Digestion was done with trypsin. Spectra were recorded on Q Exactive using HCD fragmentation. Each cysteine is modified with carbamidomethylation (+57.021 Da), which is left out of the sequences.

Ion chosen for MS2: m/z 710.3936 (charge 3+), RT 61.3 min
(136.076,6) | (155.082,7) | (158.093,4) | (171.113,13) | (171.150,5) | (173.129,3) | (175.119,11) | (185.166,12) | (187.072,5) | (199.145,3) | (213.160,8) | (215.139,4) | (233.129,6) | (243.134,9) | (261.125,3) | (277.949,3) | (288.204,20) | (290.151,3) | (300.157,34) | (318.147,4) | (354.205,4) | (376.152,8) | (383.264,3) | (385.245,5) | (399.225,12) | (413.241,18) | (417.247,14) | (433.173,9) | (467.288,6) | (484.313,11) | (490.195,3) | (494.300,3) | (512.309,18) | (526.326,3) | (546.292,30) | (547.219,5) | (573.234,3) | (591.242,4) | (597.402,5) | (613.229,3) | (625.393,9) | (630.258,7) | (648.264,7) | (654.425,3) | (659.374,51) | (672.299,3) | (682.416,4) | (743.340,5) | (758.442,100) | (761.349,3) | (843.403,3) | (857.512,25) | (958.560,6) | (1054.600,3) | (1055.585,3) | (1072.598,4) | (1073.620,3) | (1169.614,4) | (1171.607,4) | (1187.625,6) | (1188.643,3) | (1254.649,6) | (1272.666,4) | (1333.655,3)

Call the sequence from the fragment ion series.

For the precursor at m/z 710.3936 in charge state 3+, the neutral mass is 2128.159 Da.

Take water plus a proton (19.018) as the start and read the y series from the C-terminus:
y1 175.119: +156.101 = R
y2 288.204: +113.085 = L/I
y3 417.247: +129.043 = E
y4 546.292: +129.045 = E
y5 659.374: +113.082 = L/I
y6 758.442: +99.068 = V
y7 857.512: +99.070 = V
y8 958.560: +101.048 = T
y9 1072.598: +114.038 = N
y10 1187.625: +115.027 = D
Spacing between the final y ion and MH+: 941.54 = an unread stretch

b ladder, read from the N-terminal end, beginning with a proton (1.007):
b2 171.113: +170.106 = a mass that would fit A + V, or G + L/I
b3 300.157: +129.044 = E
b4 413.241: +113.084 = L/I
b5 512.309: +99.068 = V
b6 625.393: +113.084 = L/I
b7 682.416: +57.023 = G
b(n) 1171.607: +489.191 = an unread stretch

Joining the ladders at b 682.416 and y 1187.625: 260.13 = a mass that would fit F + L/I, or L/I + M(+15.99), or P + Y

These steps get as far as <gap 170.106>ELVLG<gap 260.13>DNTVVLEELR, leaving the gaps open. Each L may be isoleucine.

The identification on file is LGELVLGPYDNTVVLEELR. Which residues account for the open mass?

170.106 Da is LG, whose residues add up to 170.106.
260.13 Da is PY, whose residues add up to 260.116.
The peptide's calculated mass is 2128.142 Da.

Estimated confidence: secure, 99%
Fragment annotation: 136.08: imm Y; 155.08: internal GP; 158.09: y1-NH3; 171.11: b2; 171.15: internal VV-CO; 175.12: y1; 185.17: internal LV-CO; 187.07: internal GE; 199.15: internal VV; 213.16: internal LV; 215.14: internal EL-CO; 233.13: internal PY-CO; 243.13: internal EL; 261.13: internal PY; 288.20: y2; 300.16: b3; 318.15: internal GPY; 376.15: internal PYD; 383.26: internal LVLG; 385.25: a4; 399.23: internal GELV; 413.24: b4; 417.25: y3; 433.17: internal GPYD; 484.31: a5; 490.20: internal PYDN; 494.30: b5-H2O; 512.31: b5; 546.29: y4; 591.24: internal PYDNT; 597.40: a6; 625.39: b6; 654.43: a7; 659.37: y5; 682.42: b7; 758.44: y6; 857.51: y7; 958.56: y8; 1054.60: y9-H2O; 1055.59: y9-NH3; 1072.60: y9; 1169.61: y10-H2O; 1171.61: b11; 1187.63: y10; 1254.65: b12-H2O